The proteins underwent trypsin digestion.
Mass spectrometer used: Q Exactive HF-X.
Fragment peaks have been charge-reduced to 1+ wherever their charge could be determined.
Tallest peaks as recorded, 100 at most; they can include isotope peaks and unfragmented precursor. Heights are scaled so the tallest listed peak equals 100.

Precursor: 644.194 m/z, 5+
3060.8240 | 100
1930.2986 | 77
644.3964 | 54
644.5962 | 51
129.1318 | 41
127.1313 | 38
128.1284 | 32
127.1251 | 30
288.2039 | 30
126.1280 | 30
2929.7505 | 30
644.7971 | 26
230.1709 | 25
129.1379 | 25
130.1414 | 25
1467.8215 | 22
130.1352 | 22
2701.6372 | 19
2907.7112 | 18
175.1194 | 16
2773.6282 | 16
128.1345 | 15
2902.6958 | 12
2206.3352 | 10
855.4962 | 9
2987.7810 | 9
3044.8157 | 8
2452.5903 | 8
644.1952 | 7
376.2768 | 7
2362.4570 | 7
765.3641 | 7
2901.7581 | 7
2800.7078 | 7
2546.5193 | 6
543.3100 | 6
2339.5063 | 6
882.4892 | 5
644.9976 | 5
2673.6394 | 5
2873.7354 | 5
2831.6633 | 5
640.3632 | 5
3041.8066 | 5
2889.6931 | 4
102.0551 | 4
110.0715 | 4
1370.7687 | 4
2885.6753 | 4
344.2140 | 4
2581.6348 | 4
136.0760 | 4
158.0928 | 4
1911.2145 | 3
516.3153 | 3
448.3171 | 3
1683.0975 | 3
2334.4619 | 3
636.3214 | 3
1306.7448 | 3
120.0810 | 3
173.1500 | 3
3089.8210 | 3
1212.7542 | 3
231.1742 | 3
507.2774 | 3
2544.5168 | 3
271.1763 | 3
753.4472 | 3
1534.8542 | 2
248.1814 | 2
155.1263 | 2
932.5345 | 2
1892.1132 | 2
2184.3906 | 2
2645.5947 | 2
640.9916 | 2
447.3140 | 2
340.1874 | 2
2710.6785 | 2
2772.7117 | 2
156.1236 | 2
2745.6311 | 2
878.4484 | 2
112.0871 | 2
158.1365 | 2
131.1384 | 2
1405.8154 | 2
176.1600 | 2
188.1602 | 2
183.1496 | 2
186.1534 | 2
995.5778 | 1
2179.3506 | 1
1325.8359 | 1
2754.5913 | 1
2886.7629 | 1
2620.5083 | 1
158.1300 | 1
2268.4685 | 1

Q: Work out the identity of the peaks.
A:
y1 +R 175.1194
y2 +L 288.2039
y4 +VE 516.3153
y7 +PLE 855.4962
y8 +K[+229.1629] 1212.7542
y9 +L 1325.8359
y10 +K[+229.1629] 1683.0975
y12 +VE 1911.2145
y13 +K[+229.1629] 2268.4685
y14 +A 2339.5063
y15 +I 2452.5903
y16 +E 2581.6348
y17 +E 2710.6785
y18 +Y 2873.7354
b1 +[+229.1629]-N 344.2140
b2 +Y 507.2774
b3 +E 636.3214
b4 +E 765.3641
b5 +I 878.4484
b7 +AK[+229.1629] 1306.7448
b8 +V 1405.8154
b9 +E 1534.8542
b10 +K[+229.1629] 1892.1132
b12 +LK[+229.1629] 2362.4570
b15 +PLE 2701.6372
b16 +V 2800.7078
b17 +E 2929.7505
y1-NH3 158.0928
y2-NH3 271.1763
a12 2334.4619
a15 2673.6394
a16 2772.7117
a17 2901.7581
precursor^5 644.1952
int(PLE) 340.1874
imm. E 102.0551
imm. R-NH3 112.0871
imm. Y 136.0760
intact tag 230.1709
reporter 126.1280
reporter 127.1251
reporter 127.1313
reporter 128.1284
reporter 128.1345
reporter 129.1318
reporter 129.1379
reporter 130.1352
reporter 130.1414
reporter 131.1384
intact tag isotope 231.1742

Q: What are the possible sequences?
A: [+229.1629]-NYEEIAK[+229.1629]VEK[+229.1629]LK[+229.1629]PLEVELR
Confidence: very high, 99%

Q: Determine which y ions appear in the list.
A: y1, y2, y4, y7, y8, y9, y10, y12, y13, y14, y15, y16, y17 and y18.

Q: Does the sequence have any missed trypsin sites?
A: 2, located after K7 and K10.

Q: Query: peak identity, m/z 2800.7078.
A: mz=2800.7078; ion=b16; description=the first 16 residues (NYEEIAKVEKLKPLEV), charge 1+

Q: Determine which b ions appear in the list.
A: b1, b2, b3, b4, b5, b7, b8, b9, b10, b12, b15, b16 and b17.